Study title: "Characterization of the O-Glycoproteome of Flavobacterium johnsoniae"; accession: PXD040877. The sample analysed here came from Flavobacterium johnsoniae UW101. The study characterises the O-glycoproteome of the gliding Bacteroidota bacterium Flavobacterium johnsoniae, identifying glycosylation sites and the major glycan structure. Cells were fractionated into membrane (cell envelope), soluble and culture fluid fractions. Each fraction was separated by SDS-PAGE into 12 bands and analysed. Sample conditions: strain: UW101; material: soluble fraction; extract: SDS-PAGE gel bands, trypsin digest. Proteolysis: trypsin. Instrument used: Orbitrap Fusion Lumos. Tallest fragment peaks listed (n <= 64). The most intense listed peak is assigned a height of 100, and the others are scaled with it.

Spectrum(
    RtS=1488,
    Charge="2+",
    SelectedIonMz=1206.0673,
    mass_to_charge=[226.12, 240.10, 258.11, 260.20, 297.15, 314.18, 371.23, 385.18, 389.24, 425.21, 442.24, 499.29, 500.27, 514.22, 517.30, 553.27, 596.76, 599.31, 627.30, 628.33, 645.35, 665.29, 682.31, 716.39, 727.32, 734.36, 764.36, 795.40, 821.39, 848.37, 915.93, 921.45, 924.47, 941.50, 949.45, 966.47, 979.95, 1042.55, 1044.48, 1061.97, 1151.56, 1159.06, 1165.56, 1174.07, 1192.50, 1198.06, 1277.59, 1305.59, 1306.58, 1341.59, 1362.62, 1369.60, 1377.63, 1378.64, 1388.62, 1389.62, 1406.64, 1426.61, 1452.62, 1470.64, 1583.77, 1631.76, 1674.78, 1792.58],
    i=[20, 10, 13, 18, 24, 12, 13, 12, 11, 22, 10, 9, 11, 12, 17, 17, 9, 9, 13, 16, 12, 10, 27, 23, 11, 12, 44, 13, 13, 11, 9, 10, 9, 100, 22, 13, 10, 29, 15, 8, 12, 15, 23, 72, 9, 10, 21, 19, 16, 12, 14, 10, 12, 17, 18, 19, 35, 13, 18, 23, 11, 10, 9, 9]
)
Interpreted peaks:
941.50 → y(8)
1174.07 → parent-CH4SO^2+
764.36 → b(6)
1406.64 → b(12)-CH4SO
1042.55 → y(9)
682.31 → internal-PQAQQE
297.15 → internal-PQA
1470.64 → b(12)
716.39 → y(6)
425.21 → internal-PQAQ
949.45 → b(8)
226.12 → internal-PQ
1305.59 → b(11)-CH4SO
260.20 → y(2)
1452.62 → b(12)-H2O
517.30 → y(4)
553.27 → internal-PQAQQ
628.33 → y(5)-NH3
258.11 → internal-QE
371.23 → y(3)-H2O
627.30 → b(5)
821.39 → b(7)
1341.59 → a(11)
385.18 → b(3)
514.22 → b(4)
645.35 → y(5)
1583.77 → y(14)-CH4SO
389.24 → y(3)
848.37 → b(14)^2+
500.27 → y(4)-NH3
240.10 → internal-QE-H2O
1369.60 → b(11)
921.45 → a(8)
1631.76 → b(14)-CH4SO
924.47 → y(8)-NH3
499.29 → y(4)-H2O
1192.50 → b(10)-CH4SO
599.31 → a(5)
Putative peptide: (+26.02)-SDRELHGQC(+57.02)M(+15.99)ITPQAQQEIK
Chance of being right: 0.90
PTMs: an acetaldehyde adduct on the N-terminus, carbamidomethylation on C9 and oxidation on M10; Monoisotopic mass: 2410.1369 Da; Matched intensity: 69%; Bonds covered: 13 of 19; Order not shown by the fragments: S1-R3, C9-I11, P13-Q14, I19-K20